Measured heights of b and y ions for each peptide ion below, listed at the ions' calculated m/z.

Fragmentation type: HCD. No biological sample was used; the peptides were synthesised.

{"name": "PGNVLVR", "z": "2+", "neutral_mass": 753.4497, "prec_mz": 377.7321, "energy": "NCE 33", "peaks": [[155.0815,19,"b2"],[175.1190,22,"y1"],[269.1244,16,"b3"],[274.1874,7,"y2"],[368.1928,4,"b4"],[387.2714,19,"y3"],[481.2769,1,"b5"],[486.3398,13,"y4"],[600.3828,29,"y5"],[657.4042,100,"y6"]]}

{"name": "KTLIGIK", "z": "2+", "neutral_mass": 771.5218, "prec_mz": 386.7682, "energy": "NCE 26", "peaks": [[147.1128,29,"y1"],[230.1499,3,"b2"],[260.1969,4,"y2"],[317.2183,20,"y3"],[343.2340,2,"b3"],[430.3024,17,"y4"],[456.3181,2,"b4"],[513.3395,7,"b5"],[543.3865,36,"y5"],[626.4236,15,"b6"],[644.4341,100,"y6"]]}

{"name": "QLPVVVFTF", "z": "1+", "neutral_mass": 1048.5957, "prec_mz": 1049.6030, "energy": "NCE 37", "peaks": [[166.0863,88,"y1"],[242.1499,67,"b2"],[267.1339,22,"y2"],[339.2027,100,"b3"],[438.2711,38,"b4"]]}

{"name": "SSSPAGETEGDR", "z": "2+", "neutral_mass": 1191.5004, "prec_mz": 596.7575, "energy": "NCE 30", "peaks": [[175.0713,4,"b2"],[175.1190,6,"y1"],[347.1674,4,"y3"],[466.2094,100,"y9++"],[509.7254,33,"y10++"],[577.2576,16,"y5"],[706.3002,4,"y6"],[763.3217,41,"y7"],[834.3588,28,"y8"],[931.4116,45,"y9"]]}

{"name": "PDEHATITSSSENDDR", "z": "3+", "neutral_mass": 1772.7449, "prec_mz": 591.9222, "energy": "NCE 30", "peaks": [[175.1190,27,"y1"],[213.0870,13,"b2"],[240.0979,17,"b4++"],[290.1459,43,"y2"],[326.1403,59,"b6++"],[368.1488,15,"y6++"],[382.6823,15,"b7++"],[405.1729,14,"y3"],[411.6649,6,"y7++"],[433.2061,43,"b8++"],[476.7222,15,"b9++"],[479.1885,16,"b4"],[519.2158,77,"y4"],[550.2256,26,"b5"],[562.2467,7,"y10++"],[648.2584,70,"y5"],[651.2733,62,"b6"],[735.2904,100,"y6"],[764.3574,36,"b7"],[822.3224,77,"y7"],[865.4050,18,"b8"],[909.3544,83,"y8"],[952.4371,11,"b9"],[1010.4021,47,"y9"],[1039.4691,6,"b10"]]}